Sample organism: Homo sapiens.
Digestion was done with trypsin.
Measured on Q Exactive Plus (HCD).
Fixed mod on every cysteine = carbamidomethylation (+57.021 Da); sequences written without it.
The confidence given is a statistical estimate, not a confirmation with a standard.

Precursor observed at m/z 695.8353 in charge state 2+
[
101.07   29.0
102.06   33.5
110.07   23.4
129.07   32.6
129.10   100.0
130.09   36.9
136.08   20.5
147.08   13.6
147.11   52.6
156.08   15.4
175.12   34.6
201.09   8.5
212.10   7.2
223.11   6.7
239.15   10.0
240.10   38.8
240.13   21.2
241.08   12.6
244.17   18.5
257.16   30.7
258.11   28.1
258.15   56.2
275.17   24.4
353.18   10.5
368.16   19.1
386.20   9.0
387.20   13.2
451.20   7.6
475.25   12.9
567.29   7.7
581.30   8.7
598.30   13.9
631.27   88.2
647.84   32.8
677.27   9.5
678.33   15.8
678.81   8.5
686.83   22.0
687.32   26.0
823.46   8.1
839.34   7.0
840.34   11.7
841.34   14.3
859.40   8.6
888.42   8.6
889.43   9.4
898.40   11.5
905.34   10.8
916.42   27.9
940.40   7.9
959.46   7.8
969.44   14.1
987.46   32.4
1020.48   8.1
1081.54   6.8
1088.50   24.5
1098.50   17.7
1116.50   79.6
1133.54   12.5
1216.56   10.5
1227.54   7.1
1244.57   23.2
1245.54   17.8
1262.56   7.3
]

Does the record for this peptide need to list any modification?
None to report.

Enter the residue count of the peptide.
It has 11 residues.

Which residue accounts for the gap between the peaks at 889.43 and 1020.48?
Gap 131.05: methionine (M), residue mass 131.04.

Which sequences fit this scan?
EQLMREEAEQK (99%)

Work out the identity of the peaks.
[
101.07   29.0 immonium Q
102.06   33.5 a1
110.07   23.4 unassigned
129.07   32.6 unassigned
129.10   100.0 y1-H2O
130.09   36.9 y1-NH3
136.08   20.5 unassigned
147.08   13.6 unassigned
147.11   52.6 y1
156.08   15.4 unassigned
175.12   34.6 unassigned
201.09   8.5 internal-EA
212.10   7.2 unassigned
223.11   6.7 unassigned
239.15   10.0 unassigned
240.10   38.8 b2-H2O
240.13   21.2 unassigned
241.08   12.6 b2-NH3
244.17   18.5 unassigned
257.16   30.7 y2-H2O
258.11   28.1 b2
258.15   56.2 y2-NH3
275.17   24.4 y2
353.18   10.5 b3-H2O
368.16   19.1 unassigned
386.20   9.0 y3-H2O
387.20   13.2 unassigned
451.20   7.6 unassigned
475.25   12.9 y4
567.29   7.7 y9++
581.30   8.7 unassigned
598.30   13.9 unassigned
631.27   88.2 unassigned
647.84   32.8 unassigned
677.27   9.5 unassigned
678.33   15.8 unassigned
678.81   8.5 unassigned
686.83   22.0 precursor-H2O++
687.32   26.0 precursor-NH3++
823.46   8.1 unassigned
839.34   7.0 unassigned
840.34   11.7 unassigned
841.34   14.3 unassigned
859.40   8.6 unassigned
888.42   8.6 a7
889.43   9.4 y7
898.40   11.5 b7-H2O
905.34   10.8 unassigned
916.42   27.9 b7
940.40   7.9 unassigned
959.46   7.8 a8
969.44   14.1 b8-H2O
987.46   32.4 b8
1020.48   8.1 y8
1081.54   6.8 unassigned
1088.50   24.5 a9
1098.50   17.7 b9-H2O
1116.50   79.6 b9
1133.54   12.5 unassigned
1216.56   10.5 a10
1227.54   7.1 b10-NH3
1244.57   23.2 b10
1245.54   17.8 unassigned
1262.56   7.3 unassigned
]

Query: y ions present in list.
y1, y2, y4, y7, y8 and y9.

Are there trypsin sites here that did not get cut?
1 missed, following R5.